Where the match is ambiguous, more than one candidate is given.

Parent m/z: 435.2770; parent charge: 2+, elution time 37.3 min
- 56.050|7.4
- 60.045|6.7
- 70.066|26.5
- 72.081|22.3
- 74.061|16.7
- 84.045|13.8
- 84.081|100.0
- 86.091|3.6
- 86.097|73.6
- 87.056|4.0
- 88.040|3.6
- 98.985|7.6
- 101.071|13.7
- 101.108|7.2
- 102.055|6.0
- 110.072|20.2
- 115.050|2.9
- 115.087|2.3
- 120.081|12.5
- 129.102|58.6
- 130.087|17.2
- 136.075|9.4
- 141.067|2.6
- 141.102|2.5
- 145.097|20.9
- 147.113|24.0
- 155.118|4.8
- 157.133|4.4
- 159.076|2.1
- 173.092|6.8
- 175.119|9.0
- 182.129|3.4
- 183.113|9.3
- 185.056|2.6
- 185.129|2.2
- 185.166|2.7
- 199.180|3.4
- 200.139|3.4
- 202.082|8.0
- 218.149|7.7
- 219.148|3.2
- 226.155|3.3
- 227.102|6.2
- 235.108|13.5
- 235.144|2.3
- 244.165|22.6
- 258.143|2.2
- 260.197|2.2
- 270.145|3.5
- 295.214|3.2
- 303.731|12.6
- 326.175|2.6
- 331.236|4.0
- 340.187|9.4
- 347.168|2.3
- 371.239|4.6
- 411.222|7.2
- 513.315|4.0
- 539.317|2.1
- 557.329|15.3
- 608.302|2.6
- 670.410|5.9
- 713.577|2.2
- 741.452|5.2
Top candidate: KALPELAK, 0.99
Calculated monoisotopic mass: 868.5382 Da | Intensity explained: 58% | Cleavages seen: 6 of 7 | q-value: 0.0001 | Precursor neutral mass: 868.539 Da | Residues whose order the peaks leave open: P4-E5
Explained peaks:
- 56.050|7.4 ?
- 60.045|6.7 ?
- 70.066|26.5 P immonium
- 72.081|22.3 ?
- 74.061|16.7 ?
- 84.045|13.8 E-H2O immonium
- 84.081|100.0 K-NH3 immonium
- 86.091|3.6 ?
- 86.097|73.6 L/I immonium
- 87.056|4.0 ?
- 88.040|3.6 ?
- 98.985|7.6 ?
- 101.071|13.7 ?
- 101.108|7.2 a1
- 102.055|6.0 E immonium
- 110.072|20.2 ?
- 115.050|2.9 ?
- 115.087|2.3 ?
- 120.081|12.5 ?
- 129.102|58.6 y1-H2O
- 130.087|17.2 y1-NH3
- 136.075|9.4 ?
- 141.067|2.6 ?
- 141.102|2.5 ?
- 145.097|20.9 ?
- 147.113|24.0 y1
- 155.118|4.8 ?
- 157.133|4.4 ?
- 159.076|2.1 ?
- 173.092|6.8 ?
- 175.119|9.0 ?
- 182.129|3.4 b2-H2O
- 183.113|9.3 b2-NH3
- 185.056|2.6 ?
- 185.129|2.2 ?
- 185.166|2.7 ?
- 199.180|3.4 ?
- 200.139|3.4 b2
- 202.082|8.0 ?
- 218.149|7.7 y2
- 219.148|3.2 ?
- 226.155|3.3 ?
- 227.102|6.2 ?
- 235.108|13.5 ?
- 235.144|2.3 ?
- 244.165|22.6 ?
- 258.143|2.2 ?
- 260.197|2.2 ?
- 270.145|3.5 ?
- 295.214|3.2 b3-H2O
- 303.731|12.6 ?
- 326.175|2.6 ?
- 331.236|4.0 y3
- 340.187|9.4 int(LPE)
- 347.168|2.3 ?
- 371.239|4.6 ?
- 411.222|7.2 int(ALPE)
- 513.315|4.0 ?
- 539.317|2.1 b5
- 557.329|15.3 y5
- 608.302|2.6 ?
- 670.410|5.9 y6
- 713.577|2.2 ?
- 741.452|5.2 y7

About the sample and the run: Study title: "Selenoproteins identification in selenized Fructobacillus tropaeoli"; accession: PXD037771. Sample organism: Fructobacillus tropaeoli. The protein sample was treated with trypsin for digestion. MS instrument: Q Exactive HF | fragmentation: HCD.